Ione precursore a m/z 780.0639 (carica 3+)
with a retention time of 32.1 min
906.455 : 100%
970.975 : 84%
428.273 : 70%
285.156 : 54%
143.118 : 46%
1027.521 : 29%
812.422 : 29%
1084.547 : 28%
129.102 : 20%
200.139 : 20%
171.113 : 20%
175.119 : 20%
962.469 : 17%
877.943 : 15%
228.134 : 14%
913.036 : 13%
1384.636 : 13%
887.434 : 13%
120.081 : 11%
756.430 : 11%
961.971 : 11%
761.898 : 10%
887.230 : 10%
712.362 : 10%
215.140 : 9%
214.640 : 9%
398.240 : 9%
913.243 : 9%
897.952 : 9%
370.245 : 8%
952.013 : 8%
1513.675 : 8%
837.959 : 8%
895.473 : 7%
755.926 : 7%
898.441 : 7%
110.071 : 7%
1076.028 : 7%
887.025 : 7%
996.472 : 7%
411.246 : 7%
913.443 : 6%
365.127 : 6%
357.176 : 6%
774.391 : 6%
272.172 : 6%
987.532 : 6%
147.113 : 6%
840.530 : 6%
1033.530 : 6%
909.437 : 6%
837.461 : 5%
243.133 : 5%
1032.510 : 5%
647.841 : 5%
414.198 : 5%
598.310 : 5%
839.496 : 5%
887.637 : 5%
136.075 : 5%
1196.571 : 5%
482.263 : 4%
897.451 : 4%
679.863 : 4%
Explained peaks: y1 +R (175.119); y3 +PR (428.273); y3²⁺ (214.640); y8 (996.472); y10²⁺ +AK (598.310); y11²⁺ +V (647.841); y12²⁺ +E (712.362); y13²⁺ +V (761.898); y14²⁺ +T (812.422); y15²⁺ +M (877.943); y16²⁺ +G (906.455); y17²⁺ +E (970.975); y18²⁺ +L (1027.521); y19²⁺ +N (1084.547); b2 +GI (171.113); b3 +N (285.156); b4 +L (398.240); b17²⁺ (898.441); y3-NH3 (411.246); y17-H2O²⁺ (961.971); y17-NH3²⁺ (962.469); y19-NH3²⁺ (1076.028); b9-H2O (897.451); a2 (143.118); a4 (370.245); prec-NH3³⁺ (774.391); int(AK) (200.139); int(LE-CO) (215.140); int(IN) (228.134); int(LE) (243.133); int(NLE) (357.176); int(NLEG) (414.198); immonium H (110.071)
Possible sequences:
1. GINLEGMTVEVAKHMNADPRR [0.99]
Modifications: none
Calculated monoisotopic mass: 2337.1682 Da
Error: +0.7 ppm
Bond coverage: 14 of 20
Protein match: OsmC family protein (Amuc_0342, B2UMX5)
Protein positions: 66-86
Precursor neutral mass: 2337.170 Da
Order not shown by the fragments: G1-I2, A12-K13, H14-A17, P19-R20

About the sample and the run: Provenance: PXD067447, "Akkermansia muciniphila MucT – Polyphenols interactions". Derived from Akkermansia muciniphila ATCC BAA-835. Experimental condition: strain: MucT (ATCC BAA-835); material: cells; medium: basal medium; treatment: vehicle control; time: 21 h. The peptides result from digestion with trypsin. MS2 spectra: HCD, acquired on Orbitrap Exploris 480.